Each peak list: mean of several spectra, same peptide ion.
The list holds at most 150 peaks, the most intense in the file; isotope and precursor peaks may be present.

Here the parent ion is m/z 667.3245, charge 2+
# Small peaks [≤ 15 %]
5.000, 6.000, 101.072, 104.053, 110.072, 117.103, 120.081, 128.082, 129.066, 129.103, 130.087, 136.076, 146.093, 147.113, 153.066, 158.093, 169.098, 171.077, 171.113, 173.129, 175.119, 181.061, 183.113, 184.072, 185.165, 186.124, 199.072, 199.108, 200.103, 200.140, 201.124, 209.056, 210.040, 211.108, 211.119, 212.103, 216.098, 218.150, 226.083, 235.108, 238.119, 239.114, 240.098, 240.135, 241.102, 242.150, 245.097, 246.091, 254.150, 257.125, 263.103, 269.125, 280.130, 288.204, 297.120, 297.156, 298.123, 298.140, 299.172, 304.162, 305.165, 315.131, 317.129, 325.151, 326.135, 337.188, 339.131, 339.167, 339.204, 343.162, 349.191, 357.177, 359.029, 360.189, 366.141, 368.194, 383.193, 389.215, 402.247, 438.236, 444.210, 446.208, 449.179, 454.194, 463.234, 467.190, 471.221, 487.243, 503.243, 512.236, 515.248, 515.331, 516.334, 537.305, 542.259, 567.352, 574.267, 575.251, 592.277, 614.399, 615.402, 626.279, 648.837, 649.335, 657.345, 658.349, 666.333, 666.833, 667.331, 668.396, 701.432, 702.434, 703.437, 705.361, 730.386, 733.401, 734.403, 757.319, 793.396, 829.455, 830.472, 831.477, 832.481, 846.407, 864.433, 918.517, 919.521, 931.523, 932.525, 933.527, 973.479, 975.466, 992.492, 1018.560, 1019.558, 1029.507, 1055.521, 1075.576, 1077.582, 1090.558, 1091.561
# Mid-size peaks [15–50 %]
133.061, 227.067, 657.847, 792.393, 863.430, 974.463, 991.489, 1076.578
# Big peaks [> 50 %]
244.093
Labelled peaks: 147.11: y1; 218.15: y2; 349.19: y3; 463.23: y4; 592.28: y5; 705.36: y6; 792.39: y7; 863.43: y8; 991.49: y9; 1090.56: y10; 244.09: b2; 343.16: b3; 471.22: b4; 542.26: b5; 129.10: y1-H2O; 130.09: y1-NH3; 200.14: y2-H2O; 201.12: y2-NH3; 446.21: y4-NH3; 574.27: y5-H2O; 575.25: y5-NH3; 846.41: y8-NH3; 973.48: y9-H2O; 974.46: y9-NH3; 487.24: y9-H2O++; 226.08: b2-H2O; 227.07: b2-NH3; 325.15: b3-H2O; 326.14: b3-NH3; 454.19: b4-NH3; 216.10: a2; 667.33: prec++; 200.10: internal-QA; 246.09: internal-NM; 299.17: internal-VQA; 317.13: internal-NMA; 339.17: internal-LEN-H2O; 357.18: internal-LEN; 444.21: internal-SLEN; 101.07: imm Q; 104.05: imm M; 245.10: b2 isotope; 793.40: y7 isotope; 864.43: y8 isotope; 975.47: y9-NH3 isotope; 992.49: y9 isotope; 1091.56: y10 isotope
First choice: DQVQASLENMAK
Confidence: almost certain, 99%
PTMs: none; Chemical formula: C54H92N16O21S; Bond coverage: 10 of 11

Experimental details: Sample origin: Escherichia coli. The spectra were recorded with HCD fragmentation.